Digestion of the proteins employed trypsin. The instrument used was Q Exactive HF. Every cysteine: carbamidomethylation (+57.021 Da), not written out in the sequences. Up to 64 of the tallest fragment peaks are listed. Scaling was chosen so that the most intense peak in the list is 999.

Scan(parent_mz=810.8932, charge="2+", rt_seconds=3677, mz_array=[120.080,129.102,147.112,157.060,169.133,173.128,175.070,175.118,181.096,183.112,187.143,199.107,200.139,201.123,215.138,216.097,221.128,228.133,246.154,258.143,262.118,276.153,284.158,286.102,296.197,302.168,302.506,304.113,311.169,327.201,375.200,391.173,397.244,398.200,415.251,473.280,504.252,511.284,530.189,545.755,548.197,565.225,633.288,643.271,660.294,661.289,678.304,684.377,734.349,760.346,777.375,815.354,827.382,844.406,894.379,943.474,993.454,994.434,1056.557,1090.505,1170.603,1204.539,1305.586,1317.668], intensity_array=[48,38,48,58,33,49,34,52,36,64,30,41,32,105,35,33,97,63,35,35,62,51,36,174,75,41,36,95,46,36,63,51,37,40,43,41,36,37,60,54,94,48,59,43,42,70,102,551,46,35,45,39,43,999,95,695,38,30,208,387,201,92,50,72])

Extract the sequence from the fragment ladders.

The precursor at m/z 810.8932, charge 2+, has a neutral mass of 1619.772 Da.

y series, read from the C-terminus, starting from water plus a proton (19.018):
y1 175.118: +156.100 = R
y2 246.154: +71.036 = A
y(n) 473.280: +227.126 = a mass that would fit A + R, or L/I + N, or Q + V
y(n) 684.377: +211.097 = a mass that would fit N + P
y(n) 844.406: +160.029 = C(+57.02)
y(n) 943.474: +99.068 = V
y(n) 1056.557: +113.083 = L/I
y(n) 1170.603: +114.046 = N
y(n) 1317.668: +147.065 = F
The gap from the last y ion to the whole peptide (MH+) is 303.11, which corresponds to a stretch of undetermined residues

Stepping through the b ions from the N-terminus, beginning from a proton (1.007):
b2 175.070: +174.063 = possibly S + S
b3 304.113: +129.043 = E
b5 565.225: +261.112 = a mass that would fit F + N
b6 678.304: +113.079 = L/I
b7 777.375: +99.071 = V

Sequence with mass gaps: [gap 174.063]EFNLVC[gap 211.097][gap 227.126]AR. Any L could be I.

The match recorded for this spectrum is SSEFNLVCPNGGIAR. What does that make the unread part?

174.063 Da is SS, whose residues add up to 174.064.
211.097 Da is PN, whose residues add up to 211.096.
227.126 Da is GGI, whose residues add up to 227.127.
Total: 1619.773 Da calculated, 1619.772 Da from the precursor.

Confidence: 0.99
Peaks accounted for:
imm F	120.08
b2-H2O	157.06
b2	175.07
y1	175.12
int(NL-CO)	200.14
int(NL)	228.13
y2	246.15
int(FN)	262.12
b3-H2O	286.10
b3	304.11
int(NLV)	327.20
int(FNL)	375.20
y5	473.28
b5-NH3	548.20
b5	565.23
b6-H2O	660.29
b6	678.30
y7	684.38
b7-NH3	760.35
b7	777.38
y8-NH3	827.38
y8	844.41
y9	943.47
y10	1056.56
y11	1170.60
y12	1317.67